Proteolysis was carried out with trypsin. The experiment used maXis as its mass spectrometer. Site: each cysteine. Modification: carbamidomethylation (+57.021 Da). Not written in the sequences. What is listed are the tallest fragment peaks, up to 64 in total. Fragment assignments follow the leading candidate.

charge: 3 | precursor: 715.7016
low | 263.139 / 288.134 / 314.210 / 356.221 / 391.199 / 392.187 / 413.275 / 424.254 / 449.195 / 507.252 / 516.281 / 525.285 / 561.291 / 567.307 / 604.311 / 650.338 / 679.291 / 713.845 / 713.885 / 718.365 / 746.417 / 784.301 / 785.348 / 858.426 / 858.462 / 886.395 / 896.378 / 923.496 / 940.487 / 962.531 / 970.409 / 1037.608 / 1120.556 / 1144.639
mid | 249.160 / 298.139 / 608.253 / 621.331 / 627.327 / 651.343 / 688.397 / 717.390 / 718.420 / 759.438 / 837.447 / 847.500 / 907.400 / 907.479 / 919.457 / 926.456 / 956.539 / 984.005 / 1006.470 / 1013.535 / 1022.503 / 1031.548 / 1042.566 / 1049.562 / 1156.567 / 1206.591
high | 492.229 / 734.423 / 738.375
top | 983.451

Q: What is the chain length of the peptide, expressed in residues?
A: Number of residues: 18.

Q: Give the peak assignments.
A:
* 785.348 = y6
* 886.395 = y7
* 983.451 = y8
* 492.229 = y8++
* 940.487 = y16++
* 627.327 = y16+++
* 621.331 = b5
* 734.423 = b6
* 847.500 = b7
* 424.254 = b7++
* 962.531 = b8
* 1049.562 = b9
* 525.285 = b9++
* 919.457 = y8-CH4SO
* 604.311 = b5-NH3
* 717.390 = b6-NH3
* 1031.548 = b9-H2O
* 516.281 = b9-H2O++
* 1144.639 = b10-H2O

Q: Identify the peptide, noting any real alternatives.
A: {"QHLELLLDSIPTM[+15.9949]FQESK": "confident, 99%"}